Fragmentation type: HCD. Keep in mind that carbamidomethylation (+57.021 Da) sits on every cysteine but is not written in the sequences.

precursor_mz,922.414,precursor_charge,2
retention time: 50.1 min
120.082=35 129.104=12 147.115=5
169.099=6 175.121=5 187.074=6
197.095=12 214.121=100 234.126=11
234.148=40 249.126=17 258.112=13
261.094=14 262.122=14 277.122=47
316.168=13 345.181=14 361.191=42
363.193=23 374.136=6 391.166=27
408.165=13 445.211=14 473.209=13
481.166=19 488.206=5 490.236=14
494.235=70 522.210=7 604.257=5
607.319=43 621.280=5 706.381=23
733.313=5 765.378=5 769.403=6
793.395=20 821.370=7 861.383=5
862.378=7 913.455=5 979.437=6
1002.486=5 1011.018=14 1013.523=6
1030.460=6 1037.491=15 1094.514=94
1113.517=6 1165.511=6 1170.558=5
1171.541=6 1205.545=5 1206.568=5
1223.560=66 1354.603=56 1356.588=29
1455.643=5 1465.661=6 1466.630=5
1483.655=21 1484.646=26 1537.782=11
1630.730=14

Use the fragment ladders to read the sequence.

Taking the precursor at m/z 922.414 with its charge of 2+, we get a neutral mass of 1842.813 Da.

From the C-terminus, the y series, with water plus one proton (19.018) as its origin:
y1 147.115: +128.097 = K
y2 234.148: +87.033 = S
y3 363.193: +129.045 = E
y4 494.235: +131.042 = M
y5 607.319: +113.084 = L/I
y6 706.381: +99.062 = V
y ion 1037.491: +331.110 = a gap of unknown composition
y ion 1094.514: +57.023 = G
y ion 1223.560: +129.046 = E
y ion 1354.603: +131.043 = M
y ion 1483.655: +129.052 = E
y ion 1630.730: +147.075 = F
From the last y ion up to MH+: 213.09 = a gap of unknown composition

b ions read from the N-terminal end; the starting point is a proton (1.007):
b2 214.121: +213.114 = a gap consistent with G + R, or N + V
b3 361.191: +147.070 = F
b4 490.236: +129.045 = E
b5 621.280: +131.044 = M

Partial sequence: <gap 213.114>FEMEG<gap 331.110>VLMESK. L stands for leucine or isoleucine, which have the same mass.

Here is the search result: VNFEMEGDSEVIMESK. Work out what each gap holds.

The gap of 213.114 is VN, calculated 213.111.
The gap of 331.110 is DSE, calculated 331.102.
Whole peptide: calculated 1842.802 Da, measured 1842.813.

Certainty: 99%
Explained peaks: y1 147.115, y2 234.148, y3 363.193, y4 494.235, y5 607.319, y6 706.381, y9 1037.491, y10 1094.514, y11 1223.560, y12 1354.603, y13 1483.655, y14 1630.730, b2 214.121, b3 361.191, b4 490.236, b5 621.280, y1-H2O 129.104, y3-H2O 345.181, y11-H2O 1205.545, y13-NH3 1466.630, y13-H2O++ 733.313, b2-NH3 197.095, b4-NH3 473.209, b5-NH3 604.257, int. EG 187.074, int. NF-CO 234.126, int. FE-CO 249.126, int. EM 261.094, int. NF 262.122, int. FE 277.122, int. NFE 391.166, int. FEM 408.165, int. NFEM 522.210, F immonium 120.082, y13 13C 1484.646